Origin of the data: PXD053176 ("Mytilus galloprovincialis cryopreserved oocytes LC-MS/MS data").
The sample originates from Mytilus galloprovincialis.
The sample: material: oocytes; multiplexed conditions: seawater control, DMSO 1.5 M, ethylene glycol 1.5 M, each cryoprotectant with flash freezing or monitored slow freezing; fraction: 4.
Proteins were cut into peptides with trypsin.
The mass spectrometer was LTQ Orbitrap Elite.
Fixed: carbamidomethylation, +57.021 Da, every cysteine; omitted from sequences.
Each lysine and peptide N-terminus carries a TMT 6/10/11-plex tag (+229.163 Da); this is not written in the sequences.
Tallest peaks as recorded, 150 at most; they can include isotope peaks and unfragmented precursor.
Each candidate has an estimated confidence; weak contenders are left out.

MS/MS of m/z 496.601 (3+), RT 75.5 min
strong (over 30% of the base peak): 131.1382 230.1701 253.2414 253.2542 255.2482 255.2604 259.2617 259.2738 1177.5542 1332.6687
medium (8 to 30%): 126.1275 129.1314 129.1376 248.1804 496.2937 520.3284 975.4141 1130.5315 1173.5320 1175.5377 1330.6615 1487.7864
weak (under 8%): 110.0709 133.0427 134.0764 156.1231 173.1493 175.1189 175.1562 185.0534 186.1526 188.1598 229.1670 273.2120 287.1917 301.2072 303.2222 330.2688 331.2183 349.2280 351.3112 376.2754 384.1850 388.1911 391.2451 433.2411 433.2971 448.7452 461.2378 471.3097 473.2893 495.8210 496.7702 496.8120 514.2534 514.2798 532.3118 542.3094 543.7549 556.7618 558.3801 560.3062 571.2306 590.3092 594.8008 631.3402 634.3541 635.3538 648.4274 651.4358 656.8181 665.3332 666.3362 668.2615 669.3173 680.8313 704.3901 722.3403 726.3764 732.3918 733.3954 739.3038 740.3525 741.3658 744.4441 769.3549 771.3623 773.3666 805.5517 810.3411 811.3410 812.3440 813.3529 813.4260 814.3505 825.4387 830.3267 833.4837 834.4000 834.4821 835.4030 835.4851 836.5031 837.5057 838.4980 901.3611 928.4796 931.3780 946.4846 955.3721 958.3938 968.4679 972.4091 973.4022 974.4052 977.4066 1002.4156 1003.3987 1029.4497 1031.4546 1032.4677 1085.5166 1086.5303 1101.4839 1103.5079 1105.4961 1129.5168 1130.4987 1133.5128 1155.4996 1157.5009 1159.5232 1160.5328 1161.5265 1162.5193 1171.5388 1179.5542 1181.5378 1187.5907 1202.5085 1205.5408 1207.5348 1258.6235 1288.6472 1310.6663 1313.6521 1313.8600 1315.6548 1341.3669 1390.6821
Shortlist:
* ACVATVDSGK and a sodium ion in place of a proton (+21.982 Da), position not fixed by the fragments, 40%
Labelled peaks: 376.2754 = y1 | 433.2971 = y2 | 520.3284 = y3 | 514.2798 = y8++ | 1187.5907 = y9 | 301.2072 = b1 | 461.2378 = b2 | 560.3062 = b3 | 631.3402 = b4 | 732.3918 = b5 | 968.4679 = b7 | 273.2120 = a1 | 433.2411 = a2 | 532.3118 = a3 | 1487.7864 = p | 133.0427 = C(cam) immonium | 230.1701 = whole tag | 126.1275 = reporter | 129.1314 = reporter | 129.1376 = reporter | 131.1382 = reporter | 733.3954 = b5 M+1